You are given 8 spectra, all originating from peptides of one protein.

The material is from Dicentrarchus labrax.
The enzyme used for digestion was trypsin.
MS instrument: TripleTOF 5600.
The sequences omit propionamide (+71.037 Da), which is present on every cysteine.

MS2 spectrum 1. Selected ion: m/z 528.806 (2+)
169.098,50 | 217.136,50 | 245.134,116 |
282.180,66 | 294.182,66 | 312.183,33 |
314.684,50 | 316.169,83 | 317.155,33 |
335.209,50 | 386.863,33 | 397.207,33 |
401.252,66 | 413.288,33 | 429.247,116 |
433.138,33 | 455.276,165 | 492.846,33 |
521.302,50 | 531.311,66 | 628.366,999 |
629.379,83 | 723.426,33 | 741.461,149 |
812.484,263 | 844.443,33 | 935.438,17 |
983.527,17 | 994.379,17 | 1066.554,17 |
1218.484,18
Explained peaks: y5 531.311, y6 +P 628.366, y6^2 314.684, y7 +L 741.461, y8 +A 812.484, y9^2 +P 455.276, b3 +FPA 316.169, b4 +L 429.247, y7-18 723.426, a2 217.136, a4 401.252, int. PA 169.098, int. PAL 282.180, int. PPV 294.182
Ranked matches:
#1 FPALPPVSTK, probability 99%

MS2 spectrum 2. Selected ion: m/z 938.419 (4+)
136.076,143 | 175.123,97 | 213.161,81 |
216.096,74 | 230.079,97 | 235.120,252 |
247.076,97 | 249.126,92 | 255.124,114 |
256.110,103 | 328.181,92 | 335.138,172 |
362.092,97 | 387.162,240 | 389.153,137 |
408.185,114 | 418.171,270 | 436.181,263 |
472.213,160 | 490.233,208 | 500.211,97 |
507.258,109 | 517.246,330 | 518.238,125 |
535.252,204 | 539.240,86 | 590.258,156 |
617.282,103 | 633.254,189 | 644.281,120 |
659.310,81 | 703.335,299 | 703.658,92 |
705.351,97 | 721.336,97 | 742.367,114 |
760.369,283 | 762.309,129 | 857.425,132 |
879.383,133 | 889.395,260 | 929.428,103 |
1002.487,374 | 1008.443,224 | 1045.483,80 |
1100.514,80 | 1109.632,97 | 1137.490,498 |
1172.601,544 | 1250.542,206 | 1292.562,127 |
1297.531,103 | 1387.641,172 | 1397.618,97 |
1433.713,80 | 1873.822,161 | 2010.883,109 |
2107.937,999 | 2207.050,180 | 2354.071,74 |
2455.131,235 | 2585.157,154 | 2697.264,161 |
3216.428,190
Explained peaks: y5 705.351, y6 +C 879.383, y7 +E 1008.443, y8 +E 1137.490, y9 +I 1250.542, y10 +H 1387.641, y15 1873.822, y16 +H 2010.883, y17 +P 2107.937, y18 +V 2207.050, y19 +F 2354.071, y20 +T 2455.131, y22 +LE 2697.264, y27 3216.428, b3 +YGN 335.138, b4 +T 436.181, b5 +V 535.252, y9-17^2 617.282, y17-18^2 1045.483, b4-18 418.171, b5-18 517.246, b6-17 633.254, a5 507.258, int. NT 216.096, int. PH 235.120, int. DM 247.076, int. TF 249.126, imm(Y) 136.076
Ranked matches:
#1 YGNTVDMDSALETFVPHSSSPQHIEECCGWLR, probability 99%

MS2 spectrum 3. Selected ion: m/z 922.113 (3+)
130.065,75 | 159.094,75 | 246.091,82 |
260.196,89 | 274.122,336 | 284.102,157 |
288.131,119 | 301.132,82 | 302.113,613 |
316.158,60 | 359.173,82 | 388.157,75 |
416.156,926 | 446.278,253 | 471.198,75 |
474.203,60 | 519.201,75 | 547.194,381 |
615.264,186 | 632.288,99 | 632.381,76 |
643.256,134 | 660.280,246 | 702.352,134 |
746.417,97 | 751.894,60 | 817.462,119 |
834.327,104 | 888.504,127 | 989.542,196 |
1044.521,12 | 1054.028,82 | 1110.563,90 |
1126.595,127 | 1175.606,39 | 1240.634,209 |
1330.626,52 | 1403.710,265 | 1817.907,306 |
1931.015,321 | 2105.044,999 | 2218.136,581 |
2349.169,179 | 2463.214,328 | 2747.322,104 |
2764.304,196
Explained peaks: y2 +IK 260.196, y3 +W 446.278, y5 +SV 632.381, y6 +N 746.417, y7 +A 817.462, y8 +A 888.504, y9 +T 989.542, y10 +H 1126.595, y11 +N 1240.634, y12 +Y 1403.710, y12^2 702.352, y13^2 +V 751.894, y16 +TDV 1817.907, y17 +I 1931.015, y18 +C 2105.044, y19 +L 2218.136, y20 +M 2349.169, y21 +N 2463.214, b2 +DW 302.113, b3 +N 416.156, b4 +M 547.194, b5 +L 660.280, b6 +C 834.327, y18-17^2 1044.521, b2-18 284.102, b5-17 643.256, a2 274.122, a3 388.157, a4 519.201, a5 632.288, precursor 2764.304, int. NM 246.091, int. NML 359.173, imm(W) 159.094
Ranked matches:
#1 DWNMLCITDVVYNHTAANSVWIK, probability 99%

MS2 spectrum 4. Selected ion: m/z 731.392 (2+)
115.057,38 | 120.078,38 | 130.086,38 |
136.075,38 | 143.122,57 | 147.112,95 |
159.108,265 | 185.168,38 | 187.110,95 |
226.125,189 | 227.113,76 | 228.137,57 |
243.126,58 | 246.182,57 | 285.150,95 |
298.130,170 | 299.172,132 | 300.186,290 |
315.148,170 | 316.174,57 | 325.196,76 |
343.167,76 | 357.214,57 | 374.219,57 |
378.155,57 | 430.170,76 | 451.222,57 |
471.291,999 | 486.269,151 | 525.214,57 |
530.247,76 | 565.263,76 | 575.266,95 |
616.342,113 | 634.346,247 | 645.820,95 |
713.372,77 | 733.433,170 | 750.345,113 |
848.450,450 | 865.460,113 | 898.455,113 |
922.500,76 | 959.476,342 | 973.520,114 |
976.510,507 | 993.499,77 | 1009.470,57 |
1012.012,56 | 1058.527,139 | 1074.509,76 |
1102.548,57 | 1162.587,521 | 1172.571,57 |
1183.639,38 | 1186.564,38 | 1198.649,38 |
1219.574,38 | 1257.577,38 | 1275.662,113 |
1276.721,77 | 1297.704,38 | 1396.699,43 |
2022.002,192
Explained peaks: y1 +K 147.112, y2 +V 246.182, y4 +PQ 471.291, y5 +Y 634.346, y6 +V 733.433, y7 +D 848.450, y8 +Q 976.510, y9 +W 1162.587, y10 +L 1275.662, b2 +SV 187.110, b3 +L 300.186, b4 +W 486.269, y1-17 130.086, y3-17 357.214, y8-17 959.476, int. WQD 430.170, imm(Y) 136.075
Ranked matches:
#1 SVLWQDVYPQVK, probability 99%

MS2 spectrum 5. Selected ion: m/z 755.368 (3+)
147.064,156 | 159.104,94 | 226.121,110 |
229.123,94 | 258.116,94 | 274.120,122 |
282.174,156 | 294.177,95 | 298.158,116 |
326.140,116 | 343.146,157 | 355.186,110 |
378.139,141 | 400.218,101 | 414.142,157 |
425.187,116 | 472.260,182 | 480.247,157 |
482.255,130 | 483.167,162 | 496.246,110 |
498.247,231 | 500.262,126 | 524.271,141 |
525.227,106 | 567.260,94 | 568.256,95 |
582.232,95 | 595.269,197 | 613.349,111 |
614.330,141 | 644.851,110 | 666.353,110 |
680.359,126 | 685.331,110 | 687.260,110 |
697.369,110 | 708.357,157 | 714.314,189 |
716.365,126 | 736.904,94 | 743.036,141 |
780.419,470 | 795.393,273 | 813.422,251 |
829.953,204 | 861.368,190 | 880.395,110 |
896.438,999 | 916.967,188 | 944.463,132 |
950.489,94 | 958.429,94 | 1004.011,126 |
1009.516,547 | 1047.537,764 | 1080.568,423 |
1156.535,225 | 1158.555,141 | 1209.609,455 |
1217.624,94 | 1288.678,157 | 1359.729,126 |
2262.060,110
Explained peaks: y6 666.353, y7 +F 813.422, y8 +H 950.489, y9 +P 1047.537, y9^2 524.271, y11 +GL 1217.624, y12 +A 1288.678, y12^2 644.851, y13 +A 1359.729, y13^2 680.359, y14^2 +L 736.904, y15^2 +S 780.419, y16^2 +V 829.953, y17^2 +C 916.967, y18^2 +C 1004.011, b3-18 414.142, b5-18 687.260, b8-18 958.429
Ranked matches:
#1 EQCCVSLAAGLPHFSSGIFR, probability 99%

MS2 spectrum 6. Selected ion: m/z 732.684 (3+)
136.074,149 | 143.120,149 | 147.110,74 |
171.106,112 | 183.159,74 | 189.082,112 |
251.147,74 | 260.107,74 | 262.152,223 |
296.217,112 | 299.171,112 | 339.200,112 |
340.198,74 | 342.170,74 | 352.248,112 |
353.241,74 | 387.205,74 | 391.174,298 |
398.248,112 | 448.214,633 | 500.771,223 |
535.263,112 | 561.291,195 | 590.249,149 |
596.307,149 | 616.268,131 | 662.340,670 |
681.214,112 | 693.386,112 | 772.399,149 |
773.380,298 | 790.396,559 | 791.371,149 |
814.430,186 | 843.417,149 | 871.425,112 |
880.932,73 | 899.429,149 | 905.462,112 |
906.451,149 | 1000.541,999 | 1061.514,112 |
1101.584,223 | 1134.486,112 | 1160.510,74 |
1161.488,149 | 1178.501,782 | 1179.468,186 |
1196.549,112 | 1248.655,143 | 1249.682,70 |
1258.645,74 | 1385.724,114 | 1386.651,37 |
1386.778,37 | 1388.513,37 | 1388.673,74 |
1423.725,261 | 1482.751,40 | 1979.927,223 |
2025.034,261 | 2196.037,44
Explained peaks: y2 +SR 262.152, y4 +GE 448.214, y5 +L 561.291, y6 +T 662.340, y7 +Q 790.396, y9 +PL 1000.541, y9^2 500.771, y10 +T 1101.584, y11 +F 1248.655, y12 +H 1385.724, y17 1979.927, y7-18 772.399, y7-17 773.380, y14-18^2 814.430, y15-18^2 871.425, b6-17 681.214, b10-18 1178.501, b10-17 1179.468, b10-17^2 590.249, precursor 2196.037, int. IH 251.147, int. PLQ 339.200, imm(Y) 136.074
Ranked matches:
#1 ESGYNM(+15.99)IHFTPLQTLGESR, probability 99%

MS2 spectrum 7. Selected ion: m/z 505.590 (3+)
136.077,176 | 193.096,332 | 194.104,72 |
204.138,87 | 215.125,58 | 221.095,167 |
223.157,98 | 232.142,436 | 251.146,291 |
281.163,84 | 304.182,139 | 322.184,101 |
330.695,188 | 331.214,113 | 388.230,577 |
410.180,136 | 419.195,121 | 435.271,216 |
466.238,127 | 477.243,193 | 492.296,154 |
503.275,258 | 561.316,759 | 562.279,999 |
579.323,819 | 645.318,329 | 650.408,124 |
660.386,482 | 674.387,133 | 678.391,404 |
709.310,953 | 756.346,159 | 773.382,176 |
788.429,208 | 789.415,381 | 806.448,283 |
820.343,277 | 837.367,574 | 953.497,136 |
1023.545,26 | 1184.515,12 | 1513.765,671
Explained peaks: y2 +GR 232.142, y3 +V 331.214, y4 +G 388.230, y5 +C 562.279, y6 +M(+15.99) 709.310, y7 +Q 837.367, y7^2 419.195, b2 +HL 251.146, b3 +A 322.184, b4 +L 435.271, b5 +G 492.296, b6 +S 579.323, b7 +V 678.391, b8 +Q 806.448, b9 +M(+15.99) 953.497, b9^2 477.243, y7-17 820.343, b3-18 304.182, b6-18 561.316, b6-18^2 281.163, b7-18 660.386, b7-18^2 330.695, b8-18 788.429, b8-17 789.415, a2 223.157
Ranked matches:
#1 HLALGSVQM(+15.99)CGVGR, probability 99%

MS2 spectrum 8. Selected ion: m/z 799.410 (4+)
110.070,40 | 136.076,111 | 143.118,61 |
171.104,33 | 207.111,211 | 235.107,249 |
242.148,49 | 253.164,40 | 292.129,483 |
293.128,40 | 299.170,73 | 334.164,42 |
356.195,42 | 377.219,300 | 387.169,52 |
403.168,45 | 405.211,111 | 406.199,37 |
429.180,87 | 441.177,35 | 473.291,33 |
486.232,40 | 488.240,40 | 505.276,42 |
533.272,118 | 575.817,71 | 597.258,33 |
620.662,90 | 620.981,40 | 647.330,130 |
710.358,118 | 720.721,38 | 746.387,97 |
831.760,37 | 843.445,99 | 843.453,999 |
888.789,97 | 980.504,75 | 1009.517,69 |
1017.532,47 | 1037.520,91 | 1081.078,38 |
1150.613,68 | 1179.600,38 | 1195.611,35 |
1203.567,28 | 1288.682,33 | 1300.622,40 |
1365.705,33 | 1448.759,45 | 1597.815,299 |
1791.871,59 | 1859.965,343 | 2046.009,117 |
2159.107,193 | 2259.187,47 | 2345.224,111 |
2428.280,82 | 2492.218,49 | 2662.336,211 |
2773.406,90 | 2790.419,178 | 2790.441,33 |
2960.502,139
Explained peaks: y4 473.291, y5 +C 647.330, y6 +V 746.387, y7 +P 843.453, y8 +H 980.504, y9 +G 1037.520, y10 +L 1150.613, y10^2 575.817, y16 1859.965, y16^3 620.662, y18 +AD 2046.009, y19 +L 2159.107, y21 +SV 2345.224, y22 +M(+15.99) 2492.218, y24 +GL 2662.336, y25 +Q 2790.419, y27 +GL 2960.502, b2 +YA 235.107, b3 +G 292.129, b4 +L 405.211, b5 +Q 533.272, b14 1448.759, y25-17 2773.406, a2 207.111, a4 377.219, a5 505.276, precursor^2 1597.815, int. LQ 242.148, int. GLQ 299.170, int. GLQG 356.195, imm(H) 110.070, imm(Y) 136.076
Ranked matches:
#1 YAGLQGLM(+15.99)SVLADIRPNNDLGHPVCANLR, probability 99%

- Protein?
  Glycogen debranching enzyme (agla, A0A8C4DB78).